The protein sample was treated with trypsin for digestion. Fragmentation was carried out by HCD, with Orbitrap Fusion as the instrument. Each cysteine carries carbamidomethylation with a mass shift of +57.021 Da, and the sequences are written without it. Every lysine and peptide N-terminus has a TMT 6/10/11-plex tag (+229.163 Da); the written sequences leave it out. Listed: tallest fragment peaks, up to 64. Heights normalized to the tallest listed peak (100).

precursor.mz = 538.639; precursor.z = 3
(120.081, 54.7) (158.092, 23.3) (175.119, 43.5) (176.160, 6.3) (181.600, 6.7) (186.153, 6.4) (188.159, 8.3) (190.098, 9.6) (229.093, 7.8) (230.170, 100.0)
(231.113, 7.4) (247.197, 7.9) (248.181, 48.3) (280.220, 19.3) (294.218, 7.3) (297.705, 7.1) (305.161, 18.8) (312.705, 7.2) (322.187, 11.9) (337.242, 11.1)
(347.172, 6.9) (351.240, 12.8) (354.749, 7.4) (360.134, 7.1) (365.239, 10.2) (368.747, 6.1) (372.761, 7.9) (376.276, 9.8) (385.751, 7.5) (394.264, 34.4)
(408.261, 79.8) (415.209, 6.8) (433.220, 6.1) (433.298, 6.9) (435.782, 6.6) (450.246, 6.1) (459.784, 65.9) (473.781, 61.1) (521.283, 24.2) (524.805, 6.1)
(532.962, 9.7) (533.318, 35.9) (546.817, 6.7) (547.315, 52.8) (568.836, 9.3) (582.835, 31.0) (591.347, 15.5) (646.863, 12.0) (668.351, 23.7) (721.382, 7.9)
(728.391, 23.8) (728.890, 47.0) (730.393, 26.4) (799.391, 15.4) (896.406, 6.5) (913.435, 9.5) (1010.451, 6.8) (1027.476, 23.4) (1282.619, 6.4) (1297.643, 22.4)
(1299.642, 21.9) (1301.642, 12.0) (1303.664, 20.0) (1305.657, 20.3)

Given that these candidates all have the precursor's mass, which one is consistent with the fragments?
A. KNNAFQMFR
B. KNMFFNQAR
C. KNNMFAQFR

Option C. Count of matched b and y ions: 9 for A, 5 for B and 15 for C.

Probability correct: 0.99
Identified fragments: whole tag 230.170, b3^2 408.261, b4^2 473.781, imm F 120.081, b5^2 547.315, y1 175.119, b6^2 582.835, y4 521.283, y5 668.351, y8 1027.476, y1-NH3 158.092, y2-NH3 305.161, y6 799.391, b2^2 351.240, b7^2 646.863, y2 322.187, p-NH3^3 532.962, y7 913.435, int NN 229.093, b1^2 294.218, int NNM 360.134, int FAQ 347.172, y8-NH3 1010.451, y7-NH3 896.406, y3-NH3 433.220, y3 450.246